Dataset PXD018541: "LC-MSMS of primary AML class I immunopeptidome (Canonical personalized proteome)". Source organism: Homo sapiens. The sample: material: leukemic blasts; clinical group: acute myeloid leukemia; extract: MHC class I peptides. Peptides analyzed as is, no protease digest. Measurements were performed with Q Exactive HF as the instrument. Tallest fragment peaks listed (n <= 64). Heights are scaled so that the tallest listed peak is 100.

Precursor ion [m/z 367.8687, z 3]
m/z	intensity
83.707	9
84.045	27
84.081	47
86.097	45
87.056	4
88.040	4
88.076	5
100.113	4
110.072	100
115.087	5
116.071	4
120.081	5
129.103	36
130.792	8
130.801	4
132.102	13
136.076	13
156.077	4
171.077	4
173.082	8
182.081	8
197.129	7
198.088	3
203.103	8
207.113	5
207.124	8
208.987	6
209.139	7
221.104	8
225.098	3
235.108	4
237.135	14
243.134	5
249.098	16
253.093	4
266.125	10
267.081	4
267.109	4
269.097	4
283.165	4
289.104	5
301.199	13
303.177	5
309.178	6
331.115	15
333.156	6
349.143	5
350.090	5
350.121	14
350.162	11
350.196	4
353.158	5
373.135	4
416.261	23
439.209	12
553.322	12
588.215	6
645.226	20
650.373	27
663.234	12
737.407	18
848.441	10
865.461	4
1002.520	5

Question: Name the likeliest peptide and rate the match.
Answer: VHQSPHQRL
Estimated confidence: almost certain

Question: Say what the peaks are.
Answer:
110.072  Imm-H
86.097  Imm-L/I
84.045  Imm-Q-17
650.373  y5
416.261  y3
737.407  y6
237.135  b2
132.102  y1
553.322  y4
848.441  y7-17
209.139  a2
353.158  internal HQS
1002.520  y8
865.461  y7